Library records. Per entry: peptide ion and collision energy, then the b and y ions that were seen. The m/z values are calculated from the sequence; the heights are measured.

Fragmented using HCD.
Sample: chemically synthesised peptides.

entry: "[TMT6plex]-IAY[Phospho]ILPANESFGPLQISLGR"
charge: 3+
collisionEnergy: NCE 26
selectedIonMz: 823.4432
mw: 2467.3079
mz_array: [175.119, 232.140, 343.254, 345.224, 432.257, 442.272, 470.782, 544.317, 545.341, 587.833, 657.321, 673.399, 709.375, 770.405, 793.420, 849.962, 883.489, 940.557, 1051.579, 1087.626, 1165.622, 1174.658, 1294.665, 1303.700, 1417.743, 1585.833]
intensity_array: [2, 8, 3, 4, 15, 10, 9, 4, 11, 3, 3, 8, 2, 17, 27, 2, 100, 40, 12, 19, 4, 13, 3, 2, 2, 5]
ion: ["y1", "y2", "b1", "y3", "y4", "y8^2+", "y9^2+", "y10^2+", "y5", "y11^2+", "b3", "y6", "y13^2+", "b4", "y15^2+", "y16^2+", "b5", "y9", "b7", "y10", "b8", "y11", "b9", "y12", "y13", "y15"]

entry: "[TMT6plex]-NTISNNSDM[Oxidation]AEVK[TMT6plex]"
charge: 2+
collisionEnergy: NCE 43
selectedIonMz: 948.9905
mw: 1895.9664
mz_array: [344.213, 376.276, 445.261, 475.344, 558.345, 604.387, 645.377, 675.424, 759.420, 873.463, 960.495, 1075.522]
intensity_array: [77, 81, 100, 44, 40, 17, 20, 19, 19, 13, 8, 15]
ion: ["b1", "y1", "b2", "y2", "b3", "y3", "b4", "y4", "b5", "b6", "b7", "b8"]

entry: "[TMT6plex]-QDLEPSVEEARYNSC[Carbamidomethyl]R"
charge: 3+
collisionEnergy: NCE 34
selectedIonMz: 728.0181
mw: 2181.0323
mz_array: [175.119, 335.150, 358.229, 422.182, 428.198, 463.717, 473.256, 528.238, 536.225, 586.340, 592.759, 642.294, 685.810, 699.288, 715.382, 734.336, 742.383, 798.857, 823.915, 855.389, 880.936, 899.467, 912.913, 926.426, 998.536, 1004.468, 1127.578, 1256.621]
intensity_array: [25, 3, 17, 6, 2, 79, 53, 33, 7, 19, 3, 4, 2, 20, 99, 100, 10, 8, 3, 47, 5, 10, 16, 1, 5, 13, 6, 6]
ion: ["y1", "y2", "b1", "y3", "y6^2+", "y7^2+", "b2", "y8^2+", "y4", "b3", "y9^2+", "y10^2+", "y11^2+", "y5", "b4", "y12^2+", "b11^2+", "y13^2+", "b12^2+", "y6", "b13^2+", "b6", "y15^2+", "y7", "b7", "b15^2+", "b8", "b9"]

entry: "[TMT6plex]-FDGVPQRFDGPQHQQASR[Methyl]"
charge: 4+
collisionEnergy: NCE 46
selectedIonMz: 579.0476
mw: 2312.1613
mz_array: [189.135, 276.167, 347.204, 370.694, 377.239, 379.851, 475.262, 492.266, 515.288, 549.287, 569.273, 588.822, 603.321, 646.335, 648.355, 674.846, 723.372, 740.380, 787.402, 833.414, 868.438, 873.467, 1019.508, 1022.513, 1137.540, 1291.663]
intensity_array: [69, 17, 36, 9, 20, 2, 56, 81, 11, 100, 7, 3, 56, 77, 65, 47, 7, 18, 10, 3, 2, 5, 2, 4, 5, 2]
ion: ["y1", "y2", "y3", "y6^2+", "b1", "y10^3+", "y4", "b2", "b7^2+", "b3", "y10^2+", "b8^2+", "y5", "b9^2+", "b4", "b10^2+", "b11^2+", "y6", "b12^2+", "y14^2+", "y7", "b6", "b16^2+", "y9", "y10", "b9"]

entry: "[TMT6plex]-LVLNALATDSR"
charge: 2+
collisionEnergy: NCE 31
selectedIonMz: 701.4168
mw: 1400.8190
mz_array: [175.119, 262.151, 343.254, 377.178, 442.323, 478.226, 549.263, 555.407, 662.347, 669.450, 733.384, 740.487, 847.427, 853.571, 924.608, 960.511, 1059.579, 1140.683, 1227.715]
intensity_array: [7, 100, 20, 2, 17, 1, 2, 8, 2, 7, 3, 11, 5, 8, 5, 8, 9, 22, 1]
ion: ["y1", "y2", "b1", "y3", "b2", "y4", "y5", "b3", "y6", "b4", "y7", "b5", "y8", "b6", "b7", "y9", "y10", "b9", "b10"]

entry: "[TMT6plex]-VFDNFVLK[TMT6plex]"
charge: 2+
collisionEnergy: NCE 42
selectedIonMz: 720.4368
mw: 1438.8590
mz_array: [329.239, 376.276, 476.307, 489.360, 588.428, 591.334, 705.377, 735.497, 849.540, 852.445, 951.514, 964.567, 1064.598, 1111.635]
intensity_array: [80, 100, 20, 63, 24, 80, 54, 15, 20, 47, 25, 8, 8, 14]
ion: ["b1", "y1", "b2", "y2", "y3", "b3", "b4", "y4", "y5", "b5", "b6", "y6", "b7", "y7"]

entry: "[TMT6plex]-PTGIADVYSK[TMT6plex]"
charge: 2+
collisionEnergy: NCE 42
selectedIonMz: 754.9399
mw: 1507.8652
mz_array: [327.223, 376.276, 428.271, 463.308, 485.292, 598.376, 626.371, 669.413, 725.440, 784.440, 840.466, 883.509, 911.504, 1024.588, 1046.572, 1081.609, 1133.604, 1182.657]
intensity_array: [5, 56, 37, 58, 79, 35, 38, 17, 37, 100, 13, 16, 18, 3, 6, 5, 2, 3]
ion: ["b1", "y1", "b2", "y2", "b3", "b4", "y3", "b5", "y4", "b6", "y5", "b7", "y6", "y7", "b8", "y8", "b9", "y9"]

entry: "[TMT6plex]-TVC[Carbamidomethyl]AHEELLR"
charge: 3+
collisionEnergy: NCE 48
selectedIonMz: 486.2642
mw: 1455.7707
mz_array: [175.119, 288.203, 331.218, 398.719, 399.710, 401.287, 430.286, 464.231, 528.753, 530.330, 590.317, 659.372, 661.354, 796.431]
intensity_array: [86, 14, 100, 6, 14, 22, 86, 8, 3, 22, 69, 28, 25, 6]
ion: ["y1", "y2", "b1", "y6^2+", "b5^2+", "y3", "b2", "b6^2+", "b7^2+", "y4", "b3", "y5", "b4", "y6"]

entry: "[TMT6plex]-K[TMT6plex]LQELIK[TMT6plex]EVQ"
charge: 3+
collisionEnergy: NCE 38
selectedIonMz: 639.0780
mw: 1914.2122
mz_array: [147.076, 246.145, 294.218, 350.760, 414.789, 479.310, 479.810, 535.852, 587.428, 592.394, 700.512, 732.445, 771.023, 828.571, 835.545, 845.529, 885.079, 957.613, 958.613, 1070.697, 1087.656, 1183.781, 1215.715, 1328.799]
intensity_array: [26, 7, 28, 23, 52, 100, 52, 74, 15, 43, 7, 41, 8, 5, 16, 21, 7, 10, 20, 11, 10, 8, 5, 3]
ion: ["y1", "y2", "b1^2+", "b2^2+", "b3^2+", "b4^2+", "y6^2+", "b5^2+", "b1", "b6^2+", "b2", "y4", "b7^2+", "b3", "b8^2+", "y5", "b9^2+", "b4", "y6", "b5", "y7", "b6", "y8", "y9"]

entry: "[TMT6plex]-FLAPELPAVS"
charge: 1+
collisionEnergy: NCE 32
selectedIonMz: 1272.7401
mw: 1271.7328
mz_array: [373.208, 377.239, 486.292, 490.323, 561.360, 658.413, 712.388, 787.455, 900.539, 997.592, 1068.629, 1167.698]
intensity_array: [14, 28, 3, 54, 100, 3, 7, 83, 64, 4, 11, 16]
ion: ["y4", "b1", "y5", "b2", "b3", "b4", "y7", "b5", "b6", "b7", "b8", "b9"]

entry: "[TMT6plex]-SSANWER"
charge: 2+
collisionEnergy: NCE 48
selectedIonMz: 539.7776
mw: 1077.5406
mz_array: [175.119, 304.162, 317.202, 404.234, 475.271, 490.241, 589.314, 604.284, 675.321, 762.353, 775.394]
intensity_array: [100, 8, 23, 34, 47, 7, 86, 4, 4, 5, 6]
ion: ["y1", "y2", "b1", "b2", "b3", "y3", "b4", "y4", "y5", "y6", "b5"]

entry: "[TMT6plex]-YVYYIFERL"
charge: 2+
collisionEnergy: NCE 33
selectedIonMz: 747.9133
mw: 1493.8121
mz_array: [132.102, 288.203, 393.234, 417.246, 492.302, 564.314, 655.365, 677.398, 682.366, 818.429, 840.461, 931.513, 1003.525, 1078.581, 1102.593, 1207.624]
intensity_array: [4, 71, 100, 6, 71, 18, 63, 16, 86, 96, 26, 93, 56, 29, 64, 29]
ion: ["y1", "y2", "b1", "y3", "b2", "y4", "b3", "y5", "b8^2+", "b4", "y6", "b5", "y7", "b6", "y8", "b7"]

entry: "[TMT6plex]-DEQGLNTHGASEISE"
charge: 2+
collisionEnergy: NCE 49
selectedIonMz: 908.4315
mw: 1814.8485
mz_array: [148.060, 235.092, 345.197, 474.240, 562.780, 591.291, 602.298, 659.320, 772.404, 886.447, 987.494]
intensity_array: [8, 10, 90, 60, 3, 4, 49, 100, 34, 37, 8]
ion: ["y1", "y2", "b1", "b2", "b8^2+", "b9^2+", "b3", "b4", "b5", "b6", "b7"]

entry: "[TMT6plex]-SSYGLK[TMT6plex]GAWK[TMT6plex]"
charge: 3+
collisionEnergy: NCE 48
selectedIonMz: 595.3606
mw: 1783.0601
mz_array: [317.202, 376.276, 404.234, 524.339, 547.834, 562.355, 567.298, 576.345, 609.392, 611.863, 624.319, 633.392, 690.414, 690.924, 737.403, 1151.682]
intensity_array: [82, 100, 88, 4, 14, 55, 42, 15, 9, 6, 88, 23, 67, 6, 36, 4]
ion: ["b1", "y1", "b2", "y5^2+", "b6^2+", "y2", "b3", "b7^2+", "y7^2+", "b8^2+", "b4", "y3", "y4", "y8^2+", "b5", "b7"]